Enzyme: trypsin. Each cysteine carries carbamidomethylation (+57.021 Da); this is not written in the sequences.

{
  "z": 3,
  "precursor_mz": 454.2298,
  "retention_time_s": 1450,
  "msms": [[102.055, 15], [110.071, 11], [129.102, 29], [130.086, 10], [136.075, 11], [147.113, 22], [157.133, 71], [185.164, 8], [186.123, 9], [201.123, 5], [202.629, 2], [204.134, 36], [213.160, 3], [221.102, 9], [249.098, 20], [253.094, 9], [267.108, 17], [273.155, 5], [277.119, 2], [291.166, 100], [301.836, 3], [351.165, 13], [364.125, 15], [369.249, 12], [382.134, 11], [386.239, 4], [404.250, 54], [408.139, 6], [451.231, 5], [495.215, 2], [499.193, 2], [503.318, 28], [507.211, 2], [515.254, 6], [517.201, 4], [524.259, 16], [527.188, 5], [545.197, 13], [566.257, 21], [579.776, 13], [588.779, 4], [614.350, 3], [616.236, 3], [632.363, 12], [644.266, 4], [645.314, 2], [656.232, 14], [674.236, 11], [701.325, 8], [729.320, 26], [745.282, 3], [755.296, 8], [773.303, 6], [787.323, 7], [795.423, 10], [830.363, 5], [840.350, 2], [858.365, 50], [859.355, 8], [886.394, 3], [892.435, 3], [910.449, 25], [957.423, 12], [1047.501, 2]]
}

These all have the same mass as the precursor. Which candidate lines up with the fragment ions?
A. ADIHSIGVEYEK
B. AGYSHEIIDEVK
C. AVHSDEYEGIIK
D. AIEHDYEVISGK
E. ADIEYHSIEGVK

The answer is D, AIEHDYEVISGK. Matched ions (b and y): 2 for A, 2 for B, 2 for C, 18 for D and 4 for E.

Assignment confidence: 0.99
Peaks accounted for:
m/z 147.113: y1
m/z 204.134: y2
m/z 291.166: y3
m/z 404.250: y4
m/z 202.629: y4++
m/z 503.318: y5
m/z 632.363: y6
m/z 795.423: y7
m/z 910.449: y8
m/z 1047.501: y9
m/z 524.259: y9++
m/z 588.779: y10++
m/z 645.314: y11++
m/z 451.231: b4
m/z 566.257: b5
m/z 729.320: b6
m/z 858.365: b7
m/z 957.423: b8
m/z 129.102: y1-H2O
m/z 130.086: y1-NH3
m/z 186.123: y2-H2O
m/z 273.155: y3-H2O
m/z 386.239: y4-H2O
m/z 614.350: y6-H2O
m/z 892.435: y8-H2O
m/z 515.254: y9-H2O++
m/z 579.776: y10-H2O++
m/z 840.350: b7-H2O
m/z 157.133: a2
m/z 701.325: a6
m/z 830.363: a7
m/z 185.164: internal VI-CO
m/z 201.123: internal IS
m/z 213.160: internal VI
m/z 249.098: internal EH-H2O
m/z 253.094: internal HD
m/z 267.108: internal EH
m/z 364.125: internal EHD-H2O
m/z 382.134: internal EHD
m/z 408.139: internal DYE
m/z 507.211: internal DYEV
m/z 545.197: internal EHDY
m/z 102.055: immonium E
m/z 110.071: immonium H
m/z 136.075: immonium Y